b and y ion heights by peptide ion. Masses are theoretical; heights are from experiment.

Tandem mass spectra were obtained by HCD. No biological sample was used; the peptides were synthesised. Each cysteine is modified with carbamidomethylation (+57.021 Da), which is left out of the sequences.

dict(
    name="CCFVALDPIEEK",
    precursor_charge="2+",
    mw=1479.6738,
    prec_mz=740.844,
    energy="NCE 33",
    MZ=[147.113,276.155,321.069,405.198,468.137,518.282,567.205,615.335,638.242,730.362,751.327,843.446,866.354,914.483,1013.551,1160.620,1320.650],
    y=[52,99,656,141,636,27,112,999,50,170,10,157,22,476,239,202,12],
    assignment=["y1","y2","b2","y3","b3","y4","b4","y5","b5","y6","b6","y7","b7","y8","y9","y10","y11"]
)

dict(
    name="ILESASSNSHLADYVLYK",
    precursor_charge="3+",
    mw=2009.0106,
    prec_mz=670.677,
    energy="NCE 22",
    MZ=[147.113,227.175,356.218,423.260,443.250,514.287,661.841,685.392,705.357,748.873,784.391,827.907,871.456,892.429,948.971,984.540],
    y=[6,236,45,6,8,8,74,13,36,136,86,297,17,999,159,8],
    assignment=["y1","b2","b3","y3","b4","b5","y11²⁺","y5","y12²⁺","y13²⁺","y14²⁺","y15²⁺","y7","y16²⁺","y17²⁺","y8"]
)

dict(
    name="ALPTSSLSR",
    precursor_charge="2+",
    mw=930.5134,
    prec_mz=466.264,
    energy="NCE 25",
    MZ=[175.119,185.128,374.203,375.235,549.299,557.293,747.400],
    y=[3,544,41,147,3,13,999],
    assignment=["y1","b2","y7²⁺","y3","y5","b6","y7"]
)

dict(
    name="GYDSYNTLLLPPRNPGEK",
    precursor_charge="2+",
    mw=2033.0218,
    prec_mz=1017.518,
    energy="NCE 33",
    MZ=[147.113,221.092,336.119,423.151,430.230,544.273,586.214,700.374,797.426,801.305,894.479,914.389,1007.563,1027.473,1120.647,1140.557,1233.731,1334.779,1448.822],
    y=[7,19,23,31,59,18,5,28,48,18,999,24,199,27,172,9,88,53,39],
    assignment=["y1","b2","b3","b4","y4","y5","b5","y6","y7","b7","y8","b8","y9","b9","y10","b10","y11","y12","y13"]
)

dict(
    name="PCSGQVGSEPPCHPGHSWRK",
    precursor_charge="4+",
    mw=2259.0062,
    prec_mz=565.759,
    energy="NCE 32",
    MZ=[147.113,258.091,345.123,402.144,434.233,453.556,530.203,576.325,582.778,629.271,631.304,679.830,744.352,773.325,774.322,787.868,816.378,867.458],
    y=[42,57,29,19,58,470,386,28,20,108,271,999,48,28,43,63,141,77],
    assignment=["y1","b2","b3","b4","y7²⁺","y11³⁺","b5","y4","y9²⁺","b6","y10²⁺","y11²⁺","y12²⁺","b8","b15²⁺","y13²⁺","y14²⁺","y7"]
)

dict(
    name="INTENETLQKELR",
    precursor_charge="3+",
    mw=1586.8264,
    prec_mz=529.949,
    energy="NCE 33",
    MZ=[175.119,228.134,273.174,288.203,329.182,337.203,393.745,417.246,444.269,458.225,508.790,545.341,565.812,630.333,673.399,680.857,701.310,707.365,737.878,786.483,802.358,887.531,1016.573,1130.616,1259.659,1300.638],
    y=[168,308,16,498,51,12,43,263,160,12,94,357,556,355,443,999,6,23,768,337,10,440,182,286,80,7],
    assignment=["y1","b2","y4²⁺","y2","b3","y5²⁺","y6²⁺","y3","y7²⁺","b4","y8²⁺","y4","y9²⁺","y10²⁺","y5","y11²⁺","b6","b12²⁺","y12²⁺","y6","b7","y7","y8","y9","y10","b11"]
)

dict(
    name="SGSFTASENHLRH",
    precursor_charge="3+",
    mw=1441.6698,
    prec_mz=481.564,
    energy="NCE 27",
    MZ=[145.061,156.077,232.093,312.178,338.686,403.207,425.262,446.723,482.241,532.765,562.321,606.299,649.815,676.364,678.326,805.406,892.438,963.476],
    y=[256,146,167,75,35,31,53,184,443,999,51,588,410,52,245,29,76,43],
    assignment=["b2","y1","b3","y2","y5²⁺","y6²⁺","y3","y7²⁺","y8²⁺","y9²⁺","y4","y10²⁺","y11²⁺","y5","y12²⁺","y6","y7","y8"]
)